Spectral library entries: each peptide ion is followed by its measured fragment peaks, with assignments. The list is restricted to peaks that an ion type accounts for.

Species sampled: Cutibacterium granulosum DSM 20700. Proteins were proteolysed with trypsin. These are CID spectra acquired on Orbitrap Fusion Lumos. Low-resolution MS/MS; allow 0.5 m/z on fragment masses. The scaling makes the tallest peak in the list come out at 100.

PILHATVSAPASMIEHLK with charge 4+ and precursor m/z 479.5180
183.16 ... 13 [a2]
260.08 ... 22 [y2]
397.20 ... 21 [y3]
445.98 ... 33 [b9 2+]
508.31 ... 11 [y4-H2O]
513.56 ... 25 [y9 2+]
526.38 ... 67 [y4]
548.85 ... 27 [y10 2+]
564.57 ... 46 [b12-H2O 2+]
639.43 ... 100 [y5]
640.41 ... 39 [y5 isotope]
641.88 ... 31 [y12 2+]
692.61 ... 16 [y13 2+]
770.51 ... 26 [y6]
890.51 ... 20 [b9]
Match confidence: near certain

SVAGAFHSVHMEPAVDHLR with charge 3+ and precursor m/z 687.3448
404.44 ... 32 [y7 2+]
425.32 ... 38 [y3]
426.31 ... 13 [y3 isotope]
497.38 ... 16 [b10 2+]
534.42 ... 18 [y9 2+]
540.35 ... 11 [y4]
625.64 ... 71 [y17 3+]
627.56 ... 85 [b12 2+]
639.39 ... 12 [y5]
670.44 ... 30 [b7]
671.54 ... 11 [b7 isotope]
711.51 ... 13 [b14 2+]
764.65 ... 24 [y13 2+]
807.52 ... 93 [y7]
808.50 ... 41 [y7 isotope]
818.70 ... 17 [b16 2+]
838.23 ... 42 [y14 2+]
902.08 ... 29 [y16 2+]
936.56 ... 16 [y8]
937.73 ... 100 [y17 2+]
1067.57 ... 15 [y9]
1068.63 ... 10 [y9 isotope]
Match confidence: near certain

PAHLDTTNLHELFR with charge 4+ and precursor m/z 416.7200
175.09 ... 14 [y1]
267.68 ... 74 [b5 2+]
288.19 ... 7 [b3-H2O]
306.16 ... 59 [b3]
318.26 ... 16 [b6 2+]
322.21 ... 10 [y2]
401.28 ... 6 [b4-H2O]
407.92 ... 27 [y6 2+]
425.84 ... 10 [b8 2+]
435.28 ... 45 [y3]
436.32 ... 11 [y3 isotope]
465.05 ... 36 [y7 2+]
473.30 ... 8 [b9-H2O 2+]
482.31 ... 6 [b9 2+]
515.36 ... 27 [y8 2+]
534.32 ... 17 [b5]
556.96 ... 11 [y9-H2O 2+]
564.29 ... 100 [y4]
565.70 ... 63 [y9 2+]
623.40 ... 22 [y10 2+]
635.39 ... 6 [b6]
701.37 ... 17 [y5]
850.41 ... 17 [b8]
Match confidence: near certain